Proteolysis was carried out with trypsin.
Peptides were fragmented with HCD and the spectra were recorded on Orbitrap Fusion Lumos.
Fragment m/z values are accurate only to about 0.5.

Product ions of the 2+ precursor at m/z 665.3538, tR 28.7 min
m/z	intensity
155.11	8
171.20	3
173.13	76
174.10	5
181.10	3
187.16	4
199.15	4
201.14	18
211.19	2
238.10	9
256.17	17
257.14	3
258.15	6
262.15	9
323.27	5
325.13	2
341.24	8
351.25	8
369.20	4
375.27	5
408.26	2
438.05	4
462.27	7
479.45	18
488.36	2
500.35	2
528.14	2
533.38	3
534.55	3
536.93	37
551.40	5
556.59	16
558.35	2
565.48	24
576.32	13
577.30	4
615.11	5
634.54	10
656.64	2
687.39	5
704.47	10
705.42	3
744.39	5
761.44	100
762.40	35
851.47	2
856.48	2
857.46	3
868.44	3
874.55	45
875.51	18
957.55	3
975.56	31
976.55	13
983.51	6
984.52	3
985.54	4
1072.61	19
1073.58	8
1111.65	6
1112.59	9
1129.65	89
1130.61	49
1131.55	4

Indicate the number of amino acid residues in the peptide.
Length: 13 residues.

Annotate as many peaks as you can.
262.15 is y2 | 375.27 is y3 | 462.27 is y4 | 576.32 is y5 | 704.47 is y6 | 761.44 is y7 | 874.55 is y8 | 975.56 is y9 | 488.36 is y9^2 | 1072.61 is y10 | 536.93 is y10^2 | 1129.65 is y11 | 565.48 is y11^2 | 201.14 is b2 | 258.15 is b3 | 868.44 is b9 | 558.35 is y5-H2O | 687.39 is y6-NH3 | 744.39 is y7-NH3 | 856.48 is y8-H2O | 857.46 is y8-NH3 | 957.55 is y9-H2O | 479.45 is y9-H2O^2 | 1111.65 is y11-H2O | 1112.59 is y11-NH3 | 556.59 is y11-H2O^2 | 551.40 is b6-H2O | 851.47 is b9-NH3 | 173.13 is a2 | 577.30 is y5 iso1 | 705.42 is y6 iso1 | 762.40 is y7 iso1 | 875.51 is y8 iso1 | 976.55 is y9 iso1 | 1073.58 is y10 iso1 | 1130.61 is y11 iso1

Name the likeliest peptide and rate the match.
1. TVGPTLGQNSLDK, 99%

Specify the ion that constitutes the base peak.
m/z 761.44 is identified as y7, representing the last 7 residues (GQNSLDK), charge 1+.

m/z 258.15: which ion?
That peak, m/z 258.15, is b3: the first 3 residues (TVG), charge 1+.

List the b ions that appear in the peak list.
b2, b3 and b9.

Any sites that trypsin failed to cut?
Count: 0.